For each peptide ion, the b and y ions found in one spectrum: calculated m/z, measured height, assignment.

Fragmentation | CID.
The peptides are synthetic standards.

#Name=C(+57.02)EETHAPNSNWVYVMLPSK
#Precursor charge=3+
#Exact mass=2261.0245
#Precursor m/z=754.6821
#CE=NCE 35
mz: 222.644, int: 1 y4++
mz: 234.145, int: 4 y2
mz: 288.165, int: 1 y5++
mz: 290.081, int: 3 b2
mz: 329.118, int: 5 b5++
mz: 331.198, int: 19 y3
mz: 413.163, int: 5 b7++
mz: 419.123, int: 2 b3
mz: 419.231, int: 2 y7++
mz: 444.282, int: 26 y4
mz: 468.765, int: 4 y8++
mz: 470.185, int: 8 b8++
mz: 520.171, int: 4 b4
mz: 570.722, int: 8 b10++
mz: 575.322, int: 29 y5
mz: 657.230, int: 4 b5
mz: 662.342, int: 17 y11++
mz: 663.762, int: 65 b11++
mz: 674.391, int: 38 y6
mz: 713.296, int: 64 b12++
mz: 719.363, int: 31 y12++
mz: 728.267, int: 33 b6
mz: 767.890, int: 8 y13++
mz: 794.828, int: 11 b13++
mz: 803.408, int: 8 y14++
mz: 825.320, int: 7 b7
mz: 837.454, int: 100 y7
mz: 844.362, int: 28 b14++
mz: 871.938, int: 21 y15++
mz: 909.882, int: 20 b15++
mz: 922.462, int: 9 y16++
mz: 936.522, int: 47 y8
mz: 939.362, int: 7 b8
mz: 966.424, int: 32 b16++
mz: 986.983, int: 10 y17++
mz: 1014.951, int: 3 b17++
mz: 1026.395, int: 4 b9
mz: 1051.504, int: 4 y18++
mz: 1122.602, int: 10 y9
mz: 1140.438, int: 9 b10
mz: 1236.645, int: 1 y10
mz: 1323.677, int: 1 y11
mz: 1326.517, int: 3 b11
mz: 1425.585, int: 1 b12
mz: 1588.649, int: 1 b13

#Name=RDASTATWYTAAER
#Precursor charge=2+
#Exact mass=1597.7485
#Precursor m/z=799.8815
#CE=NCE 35
mz: 272.135, int: 32 b2
mz: 304.162, int: 5 y2
mz: 343.172, int: 13 b3
mz: 352.172, int: 4 b7++
mz: 375.199, int: 9 y3
mz: 430.204, int: 7 b4
mz: 445.212, int: 2 b8++
mz: 446.236, int: 19 y4
mz: 448.717, int: 5 y7++
mz: 499.241, int: 15 y8++
mz: 531.252, int: 18 b5
mz: 534.759, int: 5 y9++
mz: 547.283, int: 18 y5
mz: 577.267, int: 10 b10++
mz: 585.283, int: 27 y10++
mz: 602.289, int: 18 b6
mz: 612.786, int: 4 b11++
mz: 664.318, int: 8 y12++
mz: 703.337, int: 41 b7
mz: 710.347, int: 27 y6
mz: 712.826, int: 17 b13++
mz: 889.416, int: 48 b8
mz: 896.426, int: 28 y7
mz: 997.474, int: 17 y8
mz: 1052.480, int: 26 b9
mz: 1068.511, int: 28 y9
mz: 1153.527, int: 23 b10
mz: 1169.559, int: 13 y10
mz: 1224.564, int: 23 b11
mz: 1256.591, int: 15 y11
mz: 1295.601, int: 17 b12
mz: 1327.628, int: 50 y12
mz: 1424.644, int: 100 b13
mz: 1442.655, int: 45 y13

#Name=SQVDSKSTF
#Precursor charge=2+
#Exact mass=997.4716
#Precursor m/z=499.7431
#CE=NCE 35
mz: 166.086, int: 18 y1
mz: 216.098, int: 61 b2
mz: 267.134, int: 7 y2
mz: 285.150, int: 1 y5++
mz: 315.166, int: 26 b3
mz: 323.164, int: 1 b6++
mz: 354.166, int: 4 y3
mz: 392.198, int: 2 y7++
mz: 417.204, int: 25 b8++
mz: 430.193, int: 6 b4
mz: 456.227, int: 2 y8++
mz: 482.261, int: 69 y4
mz: 517.225, int: 6 b5
mz: 569.293, int: 11 y5
mz: 645.320, int: 4 b6
mz: 684.320, int: 57 y6
mz: 732.352, int: 7 b7
mz: 783.388, int: 100 y7
mz: 833.400, int: 23 b8

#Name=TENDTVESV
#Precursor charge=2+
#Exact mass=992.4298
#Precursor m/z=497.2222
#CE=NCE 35
mz: 205.118, int: 29 y2
mz: 231.098, int: 2 b2
mz: 334.161, int: 100 y3
mz: 433.229, int: 8 y4
mz: 460.167, int: 11 b4
mz: 534.277, int: 1 y5
mz: 561.215, int: 1 b5
mz: 649.304, int: 2 y6
mz: 660.284, int: 76 b6
mz: 763.347, int: 6 y7
mz: 789.326, int: 45 b7
mz: 876.358, int: 16 b8
mz: 892.389, int: 1 y8